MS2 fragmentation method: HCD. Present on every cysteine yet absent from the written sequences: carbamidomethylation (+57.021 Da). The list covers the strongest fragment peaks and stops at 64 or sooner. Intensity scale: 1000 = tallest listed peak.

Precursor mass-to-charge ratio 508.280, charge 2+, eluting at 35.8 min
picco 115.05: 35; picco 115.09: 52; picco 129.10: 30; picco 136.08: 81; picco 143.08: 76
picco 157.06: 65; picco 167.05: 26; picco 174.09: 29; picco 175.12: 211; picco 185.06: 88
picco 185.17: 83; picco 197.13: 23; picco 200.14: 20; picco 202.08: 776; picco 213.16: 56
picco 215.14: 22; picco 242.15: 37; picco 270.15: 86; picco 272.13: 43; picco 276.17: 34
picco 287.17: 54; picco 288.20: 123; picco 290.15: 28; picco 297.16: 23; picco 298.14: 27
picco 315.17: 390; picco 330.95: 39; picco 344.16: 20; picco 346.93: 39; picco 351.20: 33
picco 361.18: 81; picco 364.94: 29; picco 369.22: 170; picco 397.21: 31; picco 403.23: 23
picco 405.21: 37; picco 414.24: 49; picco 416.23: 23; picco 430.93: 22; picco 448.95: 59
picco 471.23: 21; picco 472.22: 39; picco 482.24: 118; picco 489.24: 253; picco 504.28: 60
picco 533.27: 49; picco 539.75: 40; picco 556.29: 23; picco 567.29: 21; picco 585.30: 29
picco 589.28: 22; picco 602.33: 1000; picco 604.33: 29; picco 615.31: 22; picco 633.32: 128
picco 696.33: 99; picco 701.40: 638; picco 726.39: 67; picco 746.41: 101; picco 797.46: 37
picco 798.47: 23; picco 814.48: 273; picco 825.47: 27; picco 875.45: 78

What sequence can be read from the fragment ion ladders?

Given a precursor m/z of 508.280 and a charge of 2+, the neutral mass equals 1014.545 Da.

y series read C-terminus first; origin at water plus a proton (19.018):
y1 175.12: +156.10 = R
y2 290.15: +115.03 = D
y3 361.18: +71.03 = A
y4 489.24: +128.06 = Q
y5 602.33: +113.09 = L/I
y6 701.40: +99.07 = V
y7 814.48: +113.08 = L/I
MH+ minus the last y ion: 201.07 = a gap that fits N + S (order open)

Here is the b series, read from the N-terminus and starting from a proton (1.007):
b2 202.08: +201.07 = a gap that fits N + S (order open)
b3 315.17: +113.09 = L/I
b4 414.24: +99.07 = V

From these steps alone: (201.07 Da)LVLQADR. Mass does not tell L from I, so L stands for either.

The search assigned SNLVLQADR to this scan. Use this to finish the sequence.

SN weighs 201.075, for the gap of 201.07.
Whole peptide: calculated 1014.546 Da, measured 1014.545.

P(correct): 90%
Annotated peaks: y(1) (175.12), y(2) (290.15), y(3) (361.18), y(4) (489.24), y(5) (602.33), y(6) (701.40), y(6)^2 (351.20), y(7) (814.48), b(2) (202.08), b(3) (315.17), b(4) (414.24), y(3)-NH3 (344.16), y(4)-H2O (471.23), y(4)-NH3 (472.22), y(5)-NH3 (585.30), y(7)-NH3 (797.46), b(2)-NH3 (185.06), b(3)-H2O (297.16), b(3)-NH3 (298.14), b(4)-NH3 (397.21), a(2) (174.09), a(3) (287.17), internal-LV-CO (185.17), internal-LV (213.16), internal-LQ (242.15)